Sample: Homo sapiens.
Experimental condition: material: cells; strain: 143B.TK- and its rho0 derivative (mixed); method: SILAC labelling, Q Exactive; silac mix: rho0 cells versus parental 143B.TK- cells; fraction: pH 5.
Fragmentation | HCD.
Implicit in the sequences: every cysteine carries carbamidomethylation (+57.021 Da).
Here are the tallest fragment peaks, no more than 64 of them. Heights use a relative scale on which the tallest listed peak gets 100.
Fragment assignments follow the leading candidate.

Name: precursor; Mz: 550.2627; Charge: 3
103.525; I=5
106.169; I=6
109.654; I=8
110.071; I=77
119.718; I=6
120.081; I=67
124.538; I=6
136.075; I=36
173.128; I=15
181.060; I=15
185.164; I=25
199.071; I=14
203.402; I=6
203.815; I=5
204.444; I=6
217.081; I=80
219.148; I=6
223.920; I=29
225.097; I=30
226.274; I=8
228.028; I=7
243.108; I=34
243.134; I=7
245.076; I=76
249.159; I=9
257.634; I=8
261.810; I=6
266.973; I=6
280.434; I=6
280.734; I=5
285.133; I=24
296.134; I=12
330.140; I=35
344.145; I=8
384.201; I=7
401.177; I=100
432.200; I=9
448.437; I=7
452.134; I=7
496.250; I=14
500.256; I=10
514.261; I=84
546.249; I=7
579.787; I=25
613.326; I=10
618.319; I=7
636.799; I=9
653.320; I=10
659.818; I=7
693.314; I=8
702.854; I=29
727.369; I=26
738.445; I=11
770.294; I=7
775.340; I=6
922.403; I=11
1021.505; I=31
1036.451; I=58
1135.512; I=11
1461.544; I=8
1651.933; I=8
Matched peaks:
ion	m/z
imm H	110.071
imm F	120.081
a2	217.081
y2-H2O	225.097
y2	243.108
b2	245.076
y5^2	257.634
internal FH	285.133
internal ASH	296.134
y3	330.140
b3	344.145
internal VFH	384.201
y4	401.177
internal FHF	432.200
y5-H2O	496.250
y5	514.261
y10^2	579.787
y6	613.326
y11^2	653.320
y12^2	702.854
y7	727.369
b6	775.340
b7	922.403
y9	1021.505
b8	1036.451
b9	1135.512
First choice: DEVFHFFNVLASHS
Confidence in the match: 99%
Chemical formula: C77H105N19O22
Monoisotopic mass: 1647.7682 Da
Mass error: -1.1 ppm
Explained intensity: 72%
Protein match: E2F-associated phosphoprotein (EAPP, Q56P03)
Protein's organism: Homo sapiens
Stretches of unproven order: D1-E2, H13-S14